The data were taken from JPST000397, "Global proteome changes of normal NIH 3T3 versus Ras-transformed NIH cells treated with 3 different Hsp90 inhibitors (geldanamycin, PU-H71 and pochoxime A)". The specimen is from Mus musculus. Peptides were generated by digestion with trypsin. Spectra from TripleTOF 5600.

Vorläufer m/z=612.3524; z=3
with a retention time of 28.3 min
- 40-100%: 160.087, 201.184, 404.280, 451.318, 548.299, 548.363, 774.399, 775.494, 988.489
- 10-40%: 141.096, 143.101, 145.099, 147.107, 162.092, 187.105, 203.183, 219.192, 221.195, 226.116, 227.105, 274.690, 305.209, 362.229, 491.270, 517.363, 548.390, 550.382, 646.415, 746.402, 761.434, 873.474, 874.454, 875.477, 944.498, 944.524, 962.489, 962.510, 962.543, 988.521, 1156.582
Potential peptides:
- (itraq8)-GEGPEVDVSLPK(itraq8), 99%
Elemental formula: C67[13C]14H135N19[15N]2O26 | Error: +3.1 ppm | Bond coverage: 8 of 11 | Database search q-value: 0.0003 | Protein: AHNAK nucleoprotein (Ahnak, E9Q616) | Observed mass: 1834.035 Da
Fragment ions:
- y1, 451.32
- y2, 548.36
- y2^2+, 274.69
- b1, 362.23
- b2, 491.27
- b3, 548.30
- b5, 774.40
- b6, 873.47
- b7, 988.49
- b9-H2O, 1156.58
- a5, 746.40
Further peaks fit a co-eluting peptide: (itraq8)-VLEDNSVPQVK(itraq8), charge 3, m/z 612.69; its peaks: b2 517.36, b4 761.43, y4 775.49, b5 875.48, b6 962.51